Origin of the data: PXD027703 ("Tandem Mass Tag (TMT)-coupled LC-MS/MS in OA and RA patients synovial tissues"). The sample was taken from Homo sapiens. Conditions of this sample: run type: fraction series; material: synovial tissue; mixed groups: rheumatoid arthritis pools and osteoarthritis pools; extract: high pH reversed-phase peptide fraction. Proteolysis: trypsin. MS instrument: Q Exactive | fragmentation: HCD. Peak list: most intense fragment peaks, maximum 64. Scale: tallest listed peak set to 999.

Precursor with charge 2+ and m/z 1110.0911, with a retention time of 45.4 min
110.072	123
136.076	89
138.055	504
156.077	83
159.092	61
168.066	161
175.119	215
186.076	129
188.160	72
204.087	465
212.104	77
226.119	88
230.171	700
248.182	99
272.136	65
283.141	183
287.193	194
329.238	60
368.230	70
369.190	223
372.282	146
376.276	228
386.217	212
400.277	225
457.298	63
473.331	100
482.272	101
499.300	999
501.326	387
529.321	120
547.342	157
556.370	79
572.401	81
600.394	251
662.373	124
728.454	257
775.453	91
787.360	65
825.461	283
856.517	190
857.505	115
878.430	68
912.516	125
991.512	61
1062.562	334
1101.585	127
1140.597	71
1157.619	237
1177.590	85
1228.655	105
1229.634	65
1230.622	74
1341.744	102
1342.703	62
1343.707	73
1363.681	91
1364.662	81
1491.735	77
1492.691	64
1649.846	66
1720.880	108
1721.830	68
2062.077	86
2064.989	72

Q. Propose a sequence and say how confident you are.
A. [TMT6plex]-GLTVQQWDALYTDLPNR
Assignment confidence: near certain, 99%

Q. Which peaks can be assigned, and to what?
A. 136.076 -> imm(Y), 159.092 -> imm(W), 175.119 -> y(1), 212.104 -> internal PN, 230.171 -> intact tag, 272.136 -> y(2)-NH3, 287.193 -> b(1), 369.190 -> y(3)-NH3, 372.282 -> a(2), 386.217 -> y(3), 400.277 -> b(2), 473.331 -> a(3), 482.272 -> y(4)-NH3, 499.300 -> y(4), 501.326 -> b(3), 572.401 -> a(4), 600.394 -> b(4), 728.454 -> b(5), 856.517 -> b(6), 1062.562 -> y(9), 1101.585 -> precursor-NH3++, 1140.597 -> b(8)-NH3, 1157.619 -> b(8), 1177.590 -> y(10), 1228.655 -> b(9), 1341.744 -> b(10), 1363.681 -> y(11), 1491.735 -> y(12), 1720.880 -> b(13)

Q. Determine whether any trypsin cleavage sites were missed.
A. None.

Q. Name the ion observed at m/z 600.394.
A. The ion observed at m/z 600.394 is b(4). It represents the first 4 residues (GLTV), charge 1+.

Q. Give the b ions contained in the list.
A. b1, b2, b3, b4, b5, b6, b8, b9, b10 and b13.